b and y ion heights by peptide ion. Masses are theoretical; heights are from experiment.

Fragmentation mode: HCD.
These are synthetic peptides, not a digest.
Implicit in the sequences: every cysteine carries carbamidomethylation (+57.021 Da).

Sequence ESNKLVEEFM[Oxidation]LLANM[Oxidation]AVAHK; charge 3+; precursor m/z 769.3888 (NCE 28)
147.113 18 y1
284.172 19 y2
355.209 31 y3
393.700 5 y7(2+)
429.219 5 y8(2+)
454.277 5 y4
459.220 3 b4
485.761 13 y9(2+)
525.314 6 y5
538.767 13 b9(2+)
572.304 13 b5
612.284 49 b10(2+)
615.820 5 y11(2+)
668.826 20 b11(2+)
671.372 18 b6
672.350 18 y6
689.354 14 y12(2+)
725.368 12 b12(2+)
753.876 5 y13(2+)
760.887 25 b13(2+)
786.393 41 y7
800.415 12 b7
818.397 17 y14(2+)
857.430 100 y8
867.931 12 y15(2+)
891.426 6 b15(2+)
924.473 16 y16(2+)
929.457 23 b8
970.514 48 y9
988.521 6 y17(2+)
1076.526 18 b9
1083.598 17 y10
1223.561 16 b10
1336.645 6 b11

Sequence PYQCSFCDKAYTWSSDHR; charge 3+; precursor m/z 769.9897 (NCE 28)
175.119 23 y1
261.123 43 b2
312.178 100 y2
389.182 34 b3
549.213 11 b4
601.269 25 y5
629.255 21 b10(2+)
683.313 13 y11(2+)
763.328 21 y12(2+)
787.348 36 y6
880.378 19 y14(2+)
888.396 47 y7
960.394 59 y15(2+)
998.896 18 b16(2+)
1024.423 68 y16(2+)
1051.459 33 y8
1105.955 43 y17(2+)
1122.496 20 y9

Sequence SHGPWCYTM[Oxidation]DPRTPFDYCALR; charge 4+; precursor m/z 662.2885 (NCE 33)
175.119 9 y1
225.098 19 b2
260.139 3 y4(2+)
282.120 6 b3
283.130 5 b5(2+)
288.203 3 y2
341.671 2 y5(2+)
359.240 11 y3
363.145 5 b6(2+)
379.172 1 b4
444.677 3 b7(2+)
495.200 3 b8(2+)
519.271 22 y4
565.252 7 b5
682.334 19 y5
698.346 100 y11(2+)
725.282 13 b6
755.859 2 y12(2+)
797.361 12 y6
829.377 11 y13(2+)
879.901 11 y14(2+)
888.346 4 b7
944.429 2 y7
961.432 5 y15(2+)
982.906 3 b16(2+)
1041.482 3 y8
1251.456 3 b10